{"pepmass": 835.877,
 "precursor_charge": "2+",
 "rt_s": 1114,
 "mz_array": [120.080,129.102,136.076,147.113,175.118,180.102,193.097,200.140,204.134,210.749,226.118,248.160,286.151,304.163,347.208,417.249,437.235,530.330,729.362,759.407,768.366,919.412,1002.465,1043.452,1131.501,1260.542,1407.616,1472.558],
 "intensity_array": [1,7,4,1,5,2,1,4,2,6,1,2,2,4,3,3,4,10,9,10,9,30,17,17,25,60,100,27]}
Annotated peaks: 175.118 y1 +R, 304.163 y2 +E, 417.249 y3 +L, 530.330 y4 +L, 759.407 y6 +ND, 919.412 y7 +C(+57.02), 200.140 b2 +AK, 347.208 b3 +F, 286.151 y2-H2O, 1002.465 y8-CH4SO, 1407.616 y11-CH4SO, 120.080 imm(F)
Ranked matches:
  AKFEEM(+15.99)C(+57.02)NDLLER [0.98]
Theoretical neutral mass: 1669.7440 Da
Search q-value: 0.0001
Measured neutral mass: 1669.739 Da
Order not fixed by the main ion series: A1-K2, E4-M6, N8-D9

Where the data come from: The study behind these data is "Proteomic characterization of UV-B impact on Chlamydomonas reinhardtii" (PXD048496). This one is from Chlamydomonas reinhardtii. Recorded for this sample: material: cells, membrane-enriched pellet; treatment: control (UV-B blocked); time: 16 h; medium: High Salt Medium. The proteins were cleaved with trypsin. Instrument for these spectra: Q Exactive HF.